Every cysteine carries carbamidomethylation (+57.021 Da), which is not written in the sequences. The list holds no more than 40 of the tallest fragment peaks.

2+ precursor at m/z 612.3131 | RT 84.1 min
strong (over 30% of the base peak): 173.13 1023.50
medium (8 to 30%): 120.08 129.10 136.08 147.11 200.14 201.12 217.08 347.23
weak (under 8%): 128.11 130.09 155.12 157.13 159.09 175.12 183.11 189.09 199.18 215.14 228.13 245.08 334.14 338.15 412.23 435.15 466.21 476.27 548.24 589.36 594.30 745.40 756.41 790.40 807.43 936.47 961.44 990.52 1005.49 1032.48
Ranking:
1) TVSEW[Dioxidation]LESIK, 0.90
PTMs: dioxidation on W5
Mass error: +2.9 ppm
Matched intensity: 70%
Bond coverage: 7 of 9
Protein: Ephrin type-A receptor 2 (EPHA2, P29317)
Location: 908-917
Taxon: Homo sapiens
Order not shown by the fragments: T1-V2, S8-I9
Fragment ions:
129.10,y1-H2O
130.09,y1-NH3
147.11,y1
159.09,immonium W
173.13,a2
183.11,b2-H2O
189.09,int. SE-CO
201.12,b2
217.08,int. SE
347.23,y3
435.15,int. SEW[Dioxidation]
476.27,y4
548.24,int. SEW[Dioxidation]L
589.36,y5
790.40,y6-NH3
807.43,y6
936.47,y7
1005.49,y8-H2O
1023.50,y8

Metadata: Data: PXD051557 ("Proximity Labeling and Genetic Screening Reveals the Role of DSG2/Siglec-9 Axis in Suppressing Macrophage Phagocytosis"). Organism of origin: Homo sapiens. Experimental condition: strain: A375 melanoma cell line; material: cells; extract: streptavidin enrichment of biotinylated proteins. The protease here was trypsin. The fragmentation method was HCD, and the measurements were made on Q Exactive.